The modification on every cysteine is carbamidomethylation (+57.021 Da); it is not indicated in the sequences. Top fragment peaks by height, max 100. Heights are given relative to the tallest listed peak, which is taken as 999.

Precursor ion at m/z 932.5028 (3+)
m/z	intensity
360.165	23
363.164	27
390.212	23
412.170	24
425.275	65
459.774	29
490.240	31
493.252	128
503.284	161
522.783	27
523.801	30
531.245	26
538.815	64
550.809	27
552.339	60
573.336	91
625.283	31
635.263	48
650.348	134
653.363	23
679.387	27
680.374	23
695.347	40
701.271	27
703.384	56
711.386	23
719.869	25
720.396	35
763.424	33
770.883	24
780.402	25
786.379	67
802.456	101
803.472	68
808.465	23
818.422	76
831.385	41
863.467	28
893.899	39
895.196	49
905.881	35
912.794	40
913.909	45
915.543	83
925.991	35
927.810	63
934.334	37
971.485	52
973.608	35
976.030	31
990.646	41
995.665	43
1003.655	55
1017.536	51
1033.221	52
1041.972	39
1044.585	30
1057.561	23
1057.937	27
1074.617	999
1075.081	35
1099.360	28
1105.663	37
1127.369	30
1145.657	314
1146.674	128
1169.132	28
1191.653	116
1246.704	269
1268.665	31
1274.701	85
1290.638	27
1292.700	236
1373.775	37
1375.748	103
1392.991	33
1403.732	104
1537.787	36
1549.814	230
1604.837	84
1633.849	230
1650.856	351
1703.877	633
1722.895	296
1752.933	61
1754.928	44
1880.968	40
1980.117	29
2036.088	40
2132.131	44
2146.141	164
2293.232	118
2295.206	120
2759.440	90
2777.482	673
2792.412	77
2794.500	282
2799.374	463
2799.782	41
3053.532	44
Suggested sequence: HNQLPLVIEFTEQTAPK(+86.04)IFGGEIK (90%)
Calculated monoisotopic mass: 2794.4905 Da; Precursor error: -1.4 ppm; Explained intensity: 52%; Bond coverage: 15 of 23; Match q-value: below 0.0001; From protein: Protein disulfide-isomerase (P4hb, P09103); Position in protein: 233-256; Protein's organism: Mus musculus; Neutral mass: 2794.487 Da
Labelled peaks:
- y9, 1074.617
- b15-H2O, 1703.877
- b14, 1650.856
- y10, 1145.657
- y11, 1246.704
- b11, 1292.700
- b13, 1549.814
- b14-NH3, 1633.849
- b18, 2146.141
- y5, 503.284
- y6, 650.348
- b4, 493.252
- b19, 2293.232
- b10, 1191.653
- b12-H2O, 1403.732
- b7, 802.456
- y10++, 573.336
- b11-H2O, 1274.701
- y14, 1604.837
- b8, 915.543
- PK(+86.04)I internal, 425.275
- PLVIE internal, 552.339
- b6, 703.384
- y16, 1880.968
- y7, 763.424
- b22++, 1268.665
- b9, 1044.585
- b12++, 711.386

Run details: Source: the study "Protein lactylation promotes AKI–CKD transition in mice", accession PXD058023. The sample was taken from Mus musculus. The study asks whether protein lactylation drives the transition from acute kidney injury to chronic kidney disease in mice. Severe and moderate ischemic AKI models (35 or 25 min bilateral renal ischemia) were compared, and the lactylome of kidney tissue was profiled over time after injury. Experimental condition: material: kidney. Enzymatic digestion was performed using trypsin. The data come from timsTOF Pro. Processing: isotope clusters collapsed and converted to charge 1; other peaks left as measured.